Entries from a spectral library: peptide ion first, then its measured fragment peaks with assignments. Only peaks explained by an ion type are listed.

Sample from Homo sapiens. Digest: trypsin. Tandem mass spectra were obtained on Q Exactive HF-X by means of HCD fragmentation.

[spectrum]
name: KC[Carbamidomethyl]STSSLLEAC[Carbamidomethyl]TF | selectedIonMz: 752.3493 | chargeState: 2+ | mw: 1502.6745
# Ion m/z, RelativeIntensity, label
267.135, 100, y2+
764.362, 74, b7+
166.087, 62, y1+
1077.521, 58, b10+
249.125, 51, y2-H2O+
133.044, 47, imm(C(cam))
503.751, 47, b9++
120.082, 45, imm(F)
877.447, 44, b8+
427.165, 38, y3+
1006.482, 37, b9+
102.056, 18, imm(E)
Conf.: 99%

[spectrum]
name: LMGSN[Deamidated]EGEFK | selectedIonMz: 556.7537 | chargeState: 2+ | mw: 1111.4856
# Ion m/z, RelativeIntensity, label
217.138, 100, a2+
868.374, 80, y8+
120.082, 75, imm(F)
999.403, 27, y9+
609.289, 24, y5+
129.103, 23, y1-H2O+
724.317, 21, y6+
147.114, 21, y1+
245.133, 19, b2+
294.182, 19, y2+
480.250, 14, y4+
104.054, 12, imm(M)
130.087, 9, y1-NH3+
Conf.: 99%

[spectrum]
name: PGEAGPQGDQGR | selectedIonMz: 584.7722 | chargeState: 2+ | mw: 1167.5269
# Ion m/z, RelativeIntensity, label
814.379, 100, y8+
127.087, 98, a2+
155.082, 72, b2+
360.202, 56, y3+
885.409, 52, y9+
284.125, 50, b3+
757.366, 49, y7+
1071.498, 48, y11+
355.166, 40, b4+
Conf.: 99%

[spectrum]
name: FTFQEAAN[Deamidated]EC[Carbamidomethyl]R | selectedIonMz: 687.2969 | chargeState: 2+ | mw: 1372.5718
# Ion m/z, RelativeIntensity, label
120.082, 100, imm(F)
850.342, 51, y7+
221.130, 47, a2+
721.294, 45, y6+
1125.476, 26, y9+
276.136, 25, int(FQ)
650.260, 23, y5+
249.125, 22, b2+
978.394, 21, y8+
231.114, 20, b2-H2O+
175.120, 15, y1+
579.219, 13, y4+
378.180, 12, b3-H2O+
101.071, 11, imm(Q)
961.375, 10, y8-NH3+
832.333, 8, y7-H2O+
480.702, 8, y8-H2O++
Conf.: 90%